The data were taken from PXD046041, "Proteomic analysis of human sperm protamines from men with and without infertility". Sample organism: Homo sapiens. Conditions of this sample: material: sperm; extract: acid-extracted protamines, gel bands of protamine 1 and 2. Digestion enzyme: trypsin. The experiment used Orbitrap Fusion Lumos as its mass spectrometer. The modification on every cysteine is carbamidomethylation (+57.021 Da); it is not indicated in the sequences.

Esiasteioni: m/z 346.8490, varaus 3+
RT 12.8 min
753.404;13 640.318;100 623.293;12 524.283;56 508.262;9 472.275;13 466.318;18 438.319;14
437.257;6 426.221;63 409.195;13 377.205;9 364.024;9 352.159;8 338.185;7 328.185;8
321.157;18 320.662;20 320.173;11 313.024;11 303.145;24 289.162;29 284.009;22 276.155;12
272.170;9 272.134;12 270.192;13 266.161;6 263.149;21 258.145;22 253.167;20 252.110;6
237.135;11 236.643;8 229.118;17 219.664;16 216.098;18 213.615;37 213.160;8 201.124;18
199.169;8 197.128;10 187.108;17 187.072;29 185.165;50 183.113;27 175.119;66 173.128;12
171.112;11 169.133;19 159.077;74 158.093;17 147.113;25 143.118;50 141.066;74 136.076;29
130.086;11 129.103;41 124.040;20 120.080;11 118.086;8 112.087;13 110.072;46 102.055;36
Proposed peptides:
#1 GEVIDVHNR (confident)
Molecular formula: C43H71N15O15
Monoisotopic mass: 1037.5254 Da
Cleavages seen: 7 of 8
Observed mass: 1037.525 Da
Residues the ladder does not order: G1-E2
Identified fragments: E immonium 102.055, H immonium 110.072, R-NH3 immonium 112.087, y1-NH3 158.093, a2 159.077, y1 175.119, internal-VI-CO 185.165, b2 187.072, internal-EV-CO 201.124, internal-VI 213.160, y3^2 213.615, internal-EV 229.118, internal-VH 237.135, internal-HN 252.110, a3 258.145, y4^2 263.149, y2-NH3 272.134, y2 289.162, y5^2 320.662, internal-VID 328.185, y6^2 377.205, y3-NH3 409.195, y3 426.221, y4-NH3 508.262, y5-NH3 623.293, y5 640.318, y6 753.404